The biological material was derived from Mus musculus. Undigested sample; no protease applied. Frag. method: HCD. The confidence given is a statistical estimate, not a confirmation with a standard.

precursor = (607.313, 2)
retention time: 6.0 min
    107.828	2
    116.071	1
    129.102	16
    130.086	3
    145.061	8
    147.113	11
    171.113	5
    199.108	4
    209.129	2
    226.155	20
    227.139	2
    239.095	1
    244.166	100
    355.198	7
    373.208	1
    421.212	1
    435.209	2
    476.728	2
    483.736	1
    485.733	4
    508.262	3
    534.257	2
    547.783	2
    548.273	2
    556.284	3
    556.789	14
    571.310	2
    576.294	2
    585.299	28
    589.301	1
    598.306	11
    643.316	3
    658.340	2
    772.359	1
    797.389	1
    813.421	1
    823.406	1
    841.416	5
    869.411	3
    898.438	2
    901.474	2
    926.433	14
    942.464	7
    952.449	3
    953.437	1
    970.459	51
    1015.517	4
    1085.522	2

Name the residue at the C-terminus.
That is lysine (K).

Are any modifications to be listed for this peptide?
No reportable modification.

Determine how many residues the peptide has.
Length: 11 residues.

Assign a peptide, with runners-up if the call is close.
TPNSRSPTEPK
Probability: 0.99

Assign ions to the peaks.
129.102 [y1-H2O], 130.086 [y1-NH3], 147.113 [y1], 171.113 [a2], 199.108 [b2], 226.155 [y2-H2O], 227.139 [y2-NH3], 244.166 [y2], 355.198 [y3-H2O], 373.208 [y3], 421.212 [b8(2+)], 476.728 [b9-H2O(2+)], 485.733 [b9(2+)], 508.262 [y9(2+)], 534.257 [b10(2+)], 547.783 [y10-H2O(2+)], 548.273 [y10-NH3(2+)], 556.284 [b5], 556.789 [y10(2+)], 571.310 [y5], 598.306 [prec-H2O(2+)], 643.316 [b6], 658.340 [y6], 813.421 [a8], 823.406 [b8-H2O], 841.416 [b8], 901.474 [y8], 942.464 [a9], 952.449 [b9-H2O], 953.437 [b9-NH3], 970.459 [b9], 1015.517 [y9]

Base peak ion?
The m/z 244.166 peak is y2, meaning the last 2 residues (PK), charge 1+.

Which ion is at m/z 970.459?
It is b9 at m/z 970.459: the first 9 residues (TPNSRSPTE), charge 1+.

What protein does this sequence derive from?
Homogentisate 1,2-dioxygenase (Hgd, O09173), residues 435 to 445.